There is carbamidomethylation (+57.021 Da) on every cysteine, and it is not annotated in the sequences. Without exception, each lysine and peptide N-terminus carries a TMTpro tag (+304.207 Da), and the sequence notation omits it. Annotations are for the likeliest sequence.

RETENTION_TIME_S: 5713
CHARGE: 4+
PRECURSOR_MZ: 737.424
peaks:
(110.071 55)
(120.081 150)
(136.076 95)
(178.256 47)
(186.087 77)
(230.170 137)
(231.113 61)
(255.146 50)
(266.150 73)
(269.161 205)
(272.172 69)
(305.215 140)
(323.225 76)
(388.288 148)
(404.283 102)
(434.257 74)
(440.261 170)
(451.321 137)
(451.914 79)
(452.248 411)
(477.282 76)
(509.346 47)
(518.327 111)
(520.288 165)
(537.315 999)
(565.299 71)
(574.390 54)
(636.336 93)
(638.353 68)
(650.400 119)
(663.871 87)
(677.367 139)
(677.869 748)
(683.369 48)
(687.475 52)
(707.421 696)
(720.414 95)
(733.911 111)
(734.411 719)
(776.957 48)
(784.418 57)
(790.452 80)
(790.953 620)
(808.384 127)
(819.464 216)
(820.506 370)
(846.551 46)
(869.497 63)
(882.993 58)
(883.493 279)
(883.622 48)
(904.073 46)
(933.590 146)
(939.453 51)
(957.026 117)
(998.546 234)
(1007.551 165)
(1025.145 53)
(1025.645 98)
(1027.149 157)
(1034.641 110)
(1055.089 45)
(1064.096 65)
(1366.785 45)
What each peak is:
mz,ion
120.081,Imm-F
186.087,int(GQ)
255.146,y2-NH3
266.150,int(PPA)
269.161,y5^2
272.172,y2
305.215,cleaved tag
434.257,b1
440.261,y4
520.288,y5-NH3
537.315,y5
565.299,b2
636.336,b3
650.400,y6
677.869,b7^2
707.421,y7
734.411,b8^2
790.953,b9^2
808.384,b5
819.464,b10^2
820.506,y8
883.493,b11^2
933.590,y9
957.026,b12^2
998.546,b13-H2O^2
1007.551,b13^2
1034.641,y10
1055.089,b14-H2O^2
1064.096,b14^2
1366.785,y13
First choice: EMAGDNKLLGQFTLIGIPPAPR [very strong]
Modified residues: only the fixed ones; Molecular formula: C121[13C]14H222N30[15N]4O36S; Monoisotopic mass: 2945.6658 Da; Matched intensity: 70%; Backbone bonds with an ion: 17 of 21; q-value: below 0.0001; Source protein: Stress-70 protein, mitochondrial (Hspa9, P38647); Protein positions: 492-513; Species: Mus musculus; Observed mass: 2945.667 Da

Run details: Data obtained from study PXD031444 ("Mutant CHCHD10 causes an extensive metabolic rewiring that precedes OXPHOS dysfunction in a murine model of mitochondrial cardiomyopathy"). The biological material was derived from Mus musculus. Sample conditions: material: heart. The proteins underwent trypsin digestion. Precursors were fragmented using HCD; instrument: Orbitrap Fusion Lumos.